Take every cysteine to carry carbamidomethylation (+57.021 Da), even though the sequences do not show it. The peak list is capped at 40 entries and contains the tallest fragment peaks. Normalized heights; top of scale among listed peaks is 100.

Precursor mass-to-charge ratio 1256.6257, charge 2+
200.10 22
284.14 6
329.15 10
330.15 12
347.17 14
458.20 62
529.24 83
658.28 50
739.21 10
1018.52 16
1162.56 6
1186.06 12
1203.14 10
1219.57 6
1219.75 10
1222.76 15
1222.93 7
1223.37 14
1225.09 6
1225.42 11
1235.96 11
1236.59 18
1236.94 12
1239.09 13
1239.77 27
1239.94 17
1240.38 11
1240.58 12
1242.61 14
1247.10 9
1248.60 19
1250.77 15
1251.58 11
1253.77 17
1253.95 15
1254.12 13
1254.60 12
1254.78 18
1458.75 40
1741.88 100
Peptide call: [Gln->pyro-Glu]-QFAQAEIPWPETITQVEWDLK
Estimated confidence: 0.90
PTMs: cyclisation to pyroglutamate on the N-terminus | Elemental formula: C118H170N26O35 | Monoisotopic mass: 2511.2322 Da | Precursor mass error: +1.9 ppm | Explained intensity: 53% | Backbone bonds with an ion: 7 of 20 | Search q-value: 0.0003 | Protein match: Slr1206 protein (slr1206, P73356) | Observed mass: 2511.237 Da | Residues the ladder does not order: Q1-A3, P8-W9, P10-I13, T14-K21
Annotated peaks:
1018.52,y8
1458.75,y12
1741.88,y14
330.15,b3
458.20,b4
529.24,b5
658.28,b6
200.10,int. AQ
284.14,int. PW
329.15,int. QAE
347.17,int. FAQ

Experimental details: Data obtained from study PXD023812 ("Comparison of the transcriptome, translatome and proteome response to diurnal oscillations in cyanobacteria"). The sample was sourced from Synechocystis sp. PCC 6803 substr. GT-I. Experimental condition: strain: PCC 6803 substrain GT-I; material: cells; medium: BG-11; setting: turbidostat photobioreactor, artificial day-night light regime, 7% CO2. enzyme=trypsin. Instrument = Q Exactive HF; fragmentation = HCD.